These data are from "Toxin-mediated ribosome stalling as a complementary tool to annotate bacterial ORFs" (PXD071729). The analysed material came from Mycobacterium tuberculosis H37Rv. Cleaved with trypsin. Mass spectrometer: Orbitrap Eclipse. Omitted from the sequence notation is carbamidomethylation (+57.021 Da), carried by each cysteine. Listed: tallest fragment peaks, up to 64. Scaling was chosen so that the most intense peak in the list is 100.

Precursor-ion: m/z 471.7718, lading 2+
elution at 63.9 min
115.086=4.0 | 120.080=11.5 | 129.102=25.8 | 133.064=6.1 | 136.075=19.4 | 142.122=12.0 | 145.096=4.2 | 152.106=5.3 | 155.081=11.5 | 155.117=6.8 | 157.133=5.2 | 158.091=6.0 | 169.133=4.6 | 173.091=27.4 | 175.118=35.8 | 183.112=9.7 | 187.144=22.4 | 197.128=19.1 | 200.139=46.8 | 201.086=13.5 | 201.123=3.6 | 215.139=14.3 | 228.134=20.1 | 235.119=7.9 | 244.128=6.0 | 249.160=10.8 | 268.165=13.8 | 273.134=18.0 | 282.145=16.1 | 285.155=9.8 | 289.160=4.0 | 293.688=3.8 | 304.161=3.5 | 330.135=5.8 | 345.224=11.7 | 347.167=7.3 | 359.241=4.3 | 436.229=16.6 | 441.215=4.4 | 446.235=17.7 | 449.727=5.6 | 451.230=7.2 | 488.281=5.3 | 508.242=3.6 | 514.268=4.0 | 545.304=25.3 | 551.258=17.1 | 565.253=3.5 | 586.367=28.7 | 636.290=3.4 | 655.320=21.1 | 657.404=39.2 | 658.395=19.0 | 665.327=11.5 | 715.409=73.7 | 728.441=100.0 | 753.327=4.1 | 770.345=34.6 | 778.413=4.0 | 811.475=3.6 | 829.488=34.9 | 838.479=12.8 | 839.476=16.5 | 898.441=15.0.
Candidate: NLGLVVGDR
Assignment confidence: confident, 99%
Lower-ranked matches: -
Formula: C40H71N13O13; Precursor error: -0.4 ppm; Cleavages seen: 6 of 8; Source protein: HTH-type transcriptional regulator NmtR (nmtR, O69711); Location: 72-80
Peak assignments: 175.118 y(1), 347.167 y(3), 446.235 y(4), 545.304 y(5), 715.409 y(7), 228.134 b(2), 285.155 b(3), 158.091 y(1)-NH3, 200.139 a(2)
Likely interfering peptide: LTAALQGLR, 2+, precursor 471.79. Ions: 215.139 b(2), 345.224 y(3), 586.367 y(5), 657.404 y(6), 728.441 y(7), 829.488 y(8)